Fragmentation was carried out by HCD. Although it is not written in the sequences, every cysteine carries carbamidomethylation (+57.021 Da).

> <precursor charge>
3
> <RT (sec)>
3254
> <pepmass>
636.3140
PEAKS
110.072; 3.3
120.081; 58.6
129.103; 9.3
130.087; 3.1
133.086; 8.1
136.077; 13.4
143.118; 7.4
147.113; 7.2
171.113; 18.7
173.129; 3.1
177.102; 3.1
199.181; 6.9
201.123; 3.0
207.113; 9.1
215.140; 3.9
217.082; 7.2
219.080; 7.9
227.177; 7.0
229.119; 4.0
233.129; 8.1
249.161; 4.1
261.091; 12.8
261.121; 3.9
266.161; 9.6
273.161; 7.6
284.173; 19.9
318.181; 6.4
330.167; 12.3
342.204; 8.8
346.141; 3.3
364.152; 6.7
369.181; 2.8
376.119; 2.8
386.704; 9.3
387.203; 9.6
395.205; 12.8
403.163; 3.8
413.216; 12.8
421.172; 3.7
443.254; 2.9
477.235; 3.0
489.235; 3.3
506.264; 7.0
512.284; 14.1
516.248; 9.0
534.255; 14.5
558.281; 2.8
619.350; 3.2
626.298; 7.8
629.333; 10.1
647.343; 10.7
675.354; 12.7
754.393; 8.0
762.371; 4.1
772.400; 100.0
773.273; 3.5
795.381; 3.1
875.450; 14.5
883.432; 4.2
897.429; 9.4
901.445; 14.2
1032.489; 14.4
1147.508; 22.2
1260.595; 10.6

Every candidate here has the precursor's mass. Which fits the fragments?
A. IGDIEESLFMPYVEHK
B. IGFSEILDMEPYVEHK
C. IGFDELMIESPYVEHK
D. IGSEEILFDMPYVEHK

Best fit: B

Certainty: 0.99
Peak assignments:
ion	m/z
y1	147.113
y2	284.173
y3	413.216
y3²⁺	207.113
y4	512.284
y5	675.354
y6	772.400
y6²⁺	386.704
y7	901.445
y8	1032.489
y9	1147.508
y10	1260.595
y13²⁺	795.381
y15²⁺	897.429
b2	171.113
b3	318.181
b5	534.255
b6	647.343
b8	875.450
y1-H2O	129.103
y1-NH3	130.087
y2-H2O	266.161
y3-H2O	395.205
y6-H2O	754.393
y7-H2O	883.432
b4-H2O	387.203
b5-H2O	516.248
b6-H2O	629.333
a2	143.118
a5	506.264
a6	619.350
internal IL-CO	199.181
internal LD-CO	201.123
internal SE	217.082
internal IL	227.177
internal LD	229.119
internal ME	261.091
internal SEI	330.167
internal ILD	342.204
internal FSE-H2O	346.141
internal FSE	364.152
internal DME	376.119
internal GFSE	421.172
internal SEIL	443.254
internal FSEI	477.235
internal EPYV	489.235
internal PYVEH	626.298
immonium H	110.072
immonium F	120.081
immonium Y	136.077